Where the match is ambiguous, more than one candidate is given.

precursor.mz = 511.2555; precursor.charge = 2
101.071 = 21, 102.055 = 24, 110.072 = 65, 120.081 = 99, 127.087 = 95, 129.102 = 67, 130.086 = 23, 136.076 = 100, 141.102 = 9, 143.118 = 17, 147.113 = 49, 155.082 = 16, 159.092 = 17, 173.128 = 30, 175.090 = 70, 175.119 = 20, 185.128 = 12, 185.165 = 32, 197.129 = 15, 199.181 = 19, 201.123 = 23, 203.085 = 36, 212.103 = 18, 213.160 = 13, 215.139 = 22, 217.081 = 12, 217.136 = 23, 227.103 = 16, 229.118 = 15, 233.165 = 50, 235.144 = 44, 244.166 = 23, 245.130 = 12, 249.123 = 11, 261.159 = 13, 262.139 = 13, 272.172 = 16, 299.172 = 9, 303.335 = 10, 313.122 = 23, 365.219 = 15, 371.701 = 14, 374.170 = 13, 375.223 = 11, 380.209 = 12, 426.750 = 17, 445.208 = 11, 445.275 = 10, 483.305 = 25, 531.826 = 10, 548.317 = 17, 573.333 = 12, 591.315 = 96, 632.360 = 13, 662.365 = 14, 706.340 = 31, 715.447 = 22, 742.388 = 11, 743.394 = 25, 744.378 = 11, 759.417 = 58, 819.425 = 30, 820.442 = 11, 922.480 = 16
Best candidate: AMIDPEFAK (confidence 99%)
Calculated monoisotopic mass: 1020.4950 Da; Backbone bonds with an ion: 5 of 8; Precursor neutral mass: 1020.496 Da; Termini: one end was not made by the enzyme; Residues whose order the peaks leave open: A1-M2, P5-E6, F7-A8
Peak labels: 147.113 is y1 | 365.219 is y3 | 591.315 is y5 | 706.340 is y6 | 819.425 is y7 | 203.085 is b2 | 129.102 is y1-H2O | 130.086 is y1-NH3 | 201.123 is y2-NH3 | 175.090 is a2 | 374.170 is PEF internal | 445.208 is PEFA internal | 102.055 is immonium E | 120.081 is immonium F

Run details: The protein sample was treated with trypsin for digestion. Fragmented by HCD.